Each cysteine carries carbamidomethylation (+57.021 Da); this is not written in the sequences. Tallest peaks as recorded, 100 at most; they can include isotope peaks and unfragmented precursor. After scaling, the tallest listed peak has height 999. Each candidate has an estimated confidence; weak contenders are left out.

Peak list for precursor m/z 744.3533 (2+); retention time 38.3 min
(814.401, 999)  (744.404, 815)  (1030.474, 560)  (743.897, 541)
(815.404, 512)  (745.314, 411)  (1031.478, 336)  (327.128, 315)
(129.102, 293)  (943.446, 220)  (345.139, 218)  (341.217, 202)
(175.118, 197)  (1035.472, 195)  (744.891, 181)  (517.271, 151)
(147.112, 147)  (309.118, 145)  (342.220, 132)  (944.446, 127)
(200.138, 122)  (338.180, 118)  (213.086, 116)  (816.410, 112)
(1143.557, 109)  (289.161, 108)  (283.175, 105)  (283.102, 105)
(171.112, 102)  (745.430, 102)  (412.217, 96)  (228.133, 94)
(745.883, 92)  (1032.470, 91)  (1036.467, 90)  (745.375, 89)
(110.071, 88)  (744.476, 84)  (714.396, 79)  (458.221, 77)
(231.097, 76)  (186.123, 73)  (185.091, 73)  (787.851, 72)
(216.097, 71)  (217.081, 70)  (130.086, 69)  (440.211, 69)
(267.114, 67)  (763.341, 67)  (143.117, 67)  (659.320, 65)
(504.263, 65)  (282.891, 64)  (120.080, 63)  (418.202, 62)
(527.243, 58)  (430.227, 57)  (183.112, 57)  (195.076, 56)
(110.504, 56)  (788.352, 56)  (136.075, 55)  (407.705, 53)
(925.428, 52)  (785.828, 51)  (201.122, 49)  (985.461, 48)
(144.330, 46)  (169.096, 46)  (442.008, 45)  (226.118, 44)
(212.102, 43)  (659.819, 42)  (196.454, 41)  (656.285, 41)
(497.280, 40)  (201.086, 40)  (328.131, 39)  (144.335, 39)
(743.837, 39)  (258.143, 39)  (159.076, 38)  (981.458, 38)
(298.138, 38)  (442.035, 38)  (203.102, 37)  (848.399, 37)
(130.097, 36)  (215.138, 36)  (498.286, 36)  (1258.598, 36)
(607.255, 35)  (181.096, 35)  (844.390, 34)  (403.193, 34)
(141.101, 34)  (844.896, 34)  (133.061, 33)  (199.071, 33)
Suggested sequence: ETNLSEPAEVENR
ID confidence: 99%
Close rivals: none in contention
Modified residues: none
Molecular formula: C60H98N18O26
Mass error: +1.4 ppm
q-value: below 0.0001
Source protein: DNA-directed RNA polymerase III subunit RPC6 (POLR3F, A0A671UFJ1)
Protein's organism: Sparus aurata
Observed mass: 1486.692 Da
Fragment annotation: 141.101 [internal PA-28] | 169.096 [internal PA] | 175.118 [y1] | 183.112 [internal LS-18] | 199.071 [internal SE-18] | 200.138 [internal NL-28] | 201.086 [internal AE] | 201.122 [internal LS] | 203.102 [a2] | 213.086 [b2-18] | 216.097 [internal TN] | 217.081 [internal SE] | 228.133 [internal NL] | 231.097 [b2] | 289.161 [y2] | 298.138 [internal EPA] | 327.128 [b3-18] | 328.131 [b3-18 iso1] | 345.139 [b3] | 407.705 [y7^2] | 418.202 [y3] | 430.227 [a4] | 440.211 [b4-18] | 458.221 [b4] | 517.271 [y4] | 527.243 [b5-18] | 656.285 [b6-18] | 814.401 [y7] | 815.404 [y7 iso1] | 816.410 [y7 iso2] | 925.428 [y8-18] | 943.446 [y8] | 944.446 [y8 iso1] | 1030.474 [y9] | 1031.478 [y9 iso1] | 1143.557 [y10]

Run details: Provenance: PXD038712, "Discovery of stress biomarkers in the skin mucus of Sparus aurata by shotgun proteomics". Taxon: Sparus aurata. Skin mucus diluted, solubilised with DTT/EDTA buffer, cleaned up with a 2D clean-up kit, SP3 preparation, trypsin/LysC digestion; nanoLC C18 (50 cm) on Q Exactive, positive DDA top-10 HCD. Sample conditions: material: skin mucus; treatment: hypoxia. Enzyme: trypsin. Instrument of acquisition: Q Exactive.